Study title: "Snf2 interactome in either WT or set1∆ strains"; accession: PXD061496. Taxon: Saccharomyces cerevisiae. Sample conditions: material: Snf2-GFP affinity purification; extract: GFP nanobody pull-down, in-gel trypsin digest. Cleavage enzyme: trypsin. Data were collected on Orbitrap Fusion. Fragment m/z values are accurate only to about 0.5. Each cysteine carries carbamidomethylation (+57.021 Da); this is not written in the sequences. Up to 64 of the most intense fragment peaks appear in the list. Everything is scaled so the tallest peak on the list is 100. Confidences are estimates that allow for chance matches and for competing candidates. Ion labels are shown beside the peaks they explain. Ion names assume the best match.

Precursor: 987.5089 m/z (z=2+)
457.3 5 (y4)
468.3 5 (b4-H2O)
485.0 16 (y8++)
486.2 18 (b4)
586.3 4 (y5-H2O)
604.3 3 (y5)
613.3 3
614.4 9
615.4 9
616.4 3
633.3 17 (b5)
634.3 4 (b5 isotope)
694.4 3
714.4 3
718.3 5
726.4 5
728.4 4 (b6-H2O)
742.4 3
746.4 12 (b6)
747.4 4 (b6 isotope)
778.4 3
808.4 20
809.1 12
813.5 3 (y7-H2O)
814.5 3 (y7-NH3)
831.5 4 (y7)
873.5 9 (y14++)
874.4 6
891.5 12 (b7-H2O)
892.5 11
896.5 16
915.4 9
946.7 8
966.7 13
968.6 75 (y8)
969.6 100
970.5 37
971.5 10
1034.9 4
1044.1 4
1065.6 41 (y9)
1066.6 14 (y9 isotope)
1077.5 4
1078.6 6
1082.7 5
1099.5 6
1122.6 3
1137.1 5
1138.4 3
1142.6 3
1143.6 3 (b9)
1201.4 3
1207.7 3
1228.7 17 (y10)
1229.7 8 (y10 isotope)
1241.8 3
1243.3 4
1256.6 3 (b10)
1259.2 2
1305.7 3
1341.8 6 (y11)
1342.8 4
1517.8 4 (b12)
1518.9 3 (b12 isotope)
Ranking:
1. [+27.9949]-LSQEFLYPHLNFPNVK (about even)
2. LS[+27.9949]QEFLYPHLNFPNVK (about even)
Localization is not certain.
Species: Saccharomyces cerevisiae | Observed mass: 1973.003 Da